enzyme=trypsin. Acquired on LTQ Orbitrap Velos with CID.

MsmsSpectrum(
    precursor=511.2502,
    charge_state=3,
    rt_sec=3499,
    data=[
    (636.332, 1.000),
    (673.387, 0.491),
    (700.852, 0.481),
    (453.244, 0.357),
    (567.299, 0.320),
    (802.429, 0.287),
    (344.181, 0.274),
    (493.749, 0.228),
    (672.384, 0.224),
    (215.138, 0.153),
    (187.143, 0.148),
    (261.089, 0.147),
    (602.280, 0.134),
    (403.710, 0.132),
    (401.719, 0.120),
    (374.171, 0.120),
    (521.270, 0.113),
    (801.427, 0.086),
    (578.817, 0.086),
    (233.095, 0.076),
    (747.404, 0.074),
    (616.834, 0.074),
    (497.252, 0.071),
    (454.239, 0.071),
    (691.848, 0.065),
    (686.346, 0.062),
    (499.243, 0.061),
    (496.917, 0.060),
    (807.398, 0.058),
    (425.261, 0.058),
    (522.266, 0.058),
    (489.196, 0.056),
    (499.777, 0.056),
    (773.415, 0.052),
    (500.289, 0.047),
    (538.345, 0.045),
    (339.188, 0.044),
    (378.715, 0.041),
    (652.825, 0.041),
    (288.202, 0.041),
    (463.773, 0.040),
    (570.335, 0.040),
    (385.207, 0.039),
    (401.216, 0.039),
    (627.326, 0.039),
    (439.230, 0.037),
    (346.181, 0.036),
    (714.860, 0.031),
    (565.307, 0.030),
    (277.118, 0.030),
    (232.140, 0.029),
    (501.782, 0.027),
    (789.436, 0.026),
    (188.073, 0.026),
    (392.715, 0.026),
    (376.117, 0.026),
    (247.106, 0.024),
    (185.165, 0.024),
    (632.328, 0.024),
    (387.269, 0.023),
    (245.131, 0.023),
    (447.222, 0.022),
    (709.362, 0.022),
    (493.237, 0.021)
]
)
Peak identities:
- 636.332: y11^2
- 700.852: y12^2
- 261.089: b2
- 578.817: y10^2
- 233.095: a2
- 691.848: y12-H2O^2
- 425.261: y3
- 538.345: y4
- 288.202: y2
- 463.773: y8^2
- 627.326: y11-H2O^2
- 376.117: b3
Sequences that fit: {"MEN(+0.98)Q(+0.98)TSTSLLHIR": 0.99}
PTMs: deamidation on N3 and deamidation on Q4 | Chemical formula: C63H106N18O24S | Precursor error: -3.9 ppm | Intensity explained: 31% | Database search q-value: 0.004 | Measured neutral mass: 1530.729 Da | Order not shown by the fragments: Q4-T5, S6-L9, I12-R13